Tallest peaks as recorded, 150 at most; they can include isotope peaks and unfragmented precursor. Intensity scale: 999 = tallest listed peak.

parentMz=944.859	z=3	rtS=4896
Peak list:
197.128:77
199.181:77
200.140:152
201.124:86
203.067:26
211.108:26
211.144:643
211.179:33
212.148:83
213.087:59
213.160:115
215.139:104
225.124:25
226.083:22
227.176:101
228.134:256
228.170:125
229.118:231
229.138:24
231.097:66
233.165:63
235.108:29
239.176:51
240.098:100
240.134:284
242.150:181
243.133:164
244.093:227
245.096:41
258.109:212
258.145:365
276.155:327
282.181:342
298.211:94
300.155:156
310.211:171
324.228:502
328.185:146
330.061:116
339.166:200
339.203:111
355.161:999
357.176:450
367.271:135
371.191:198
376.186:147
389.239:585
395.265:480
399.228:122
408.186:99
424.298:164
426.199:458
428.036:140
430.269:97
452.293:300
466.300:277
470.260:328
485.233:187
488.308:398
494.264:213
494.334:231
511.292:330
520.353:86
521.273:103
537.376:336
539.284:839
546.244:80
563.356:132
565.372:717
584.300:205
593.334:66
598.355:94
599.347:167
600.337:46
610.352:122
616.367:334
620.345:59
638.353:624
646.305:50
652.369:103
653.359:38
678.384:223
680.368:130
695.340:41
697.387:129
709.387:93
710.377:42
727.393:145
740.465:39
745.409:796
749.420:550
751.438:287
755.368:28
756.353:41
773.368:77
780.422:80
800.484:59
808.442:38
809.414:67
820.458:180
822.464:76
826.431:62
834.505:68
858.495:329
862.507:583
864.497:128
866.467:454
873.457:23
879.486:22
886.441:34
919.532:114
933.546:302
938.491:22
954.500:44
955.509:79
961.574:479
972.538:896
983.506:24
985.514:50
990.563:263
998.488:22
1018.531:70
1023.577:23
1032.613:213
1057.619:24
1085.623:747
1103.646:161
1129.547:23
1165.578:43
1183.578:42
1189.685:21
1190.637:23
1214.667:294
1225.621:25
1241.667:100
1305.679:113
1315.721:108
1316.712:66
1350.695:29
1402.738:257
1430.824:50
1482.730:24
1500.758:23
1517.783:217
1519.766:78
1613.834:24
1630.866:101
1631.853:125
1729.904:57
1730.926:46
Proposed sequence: AVAPLLPAADALVLDSTELNIEQVIEK, probability 99%
Monoisotopic mass: 2831.5532 Da | Cleavages seen: 19 of 26 | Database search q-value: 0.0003 | Order not shown by the fragments: A1-A3, P7-D10, E26-K27
Assignments: 240.134 -> internal PAA, 242.150 -> b3, 258.109 -> internal AAD, 258.145 -> y2-H2O, 276.155 -> y2, 282.181 -> internal APL, 300.155 -> internal DAL, 324.228 -> internal PLL, 328.185 -> internal VLD, 339.166 -> internal ELN-H2O, 339.203 -> b4, 355.161 -> internal PAAD, 357.176 -> internal ELN, 371.191 -> internal IEQ, 389.239 -> y3, 395.265 -> internal APLL, 399.228 -> internal DALV, 426.199 -> internal PAADA, 470.260 -> internal ELNI, 485.233 -> internal NIEQ, 488.308 -> y4, 537.376 -> a6, 539.284 -> internal PAADAL, 563.356 -> internal PLLPAA, 565.372 -> b6, 598.355 -> y5-H2O, 599.347 -> y5-NH3, 616.367 -> y5, 727.393 -> y6-H2O, 745.409 -> y6, 858.495 -> y7, 919.532 -> b10, 955.509 -> y8-NH3, 972.538 -> y8, 990.563 -> b11, 1085.623 -> y9, 1103.646 -> b12, 1214.667 -> y10, 1315.721 -> y11, 1402.738 -> y12, 1430.824 -> b15, 1500.758 -> y13-NH3, 1517.783 -> y13, 1613.834 -> y14-NH3, 1630.866 -> y14

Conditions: Digestion of the proteins employed trypsin.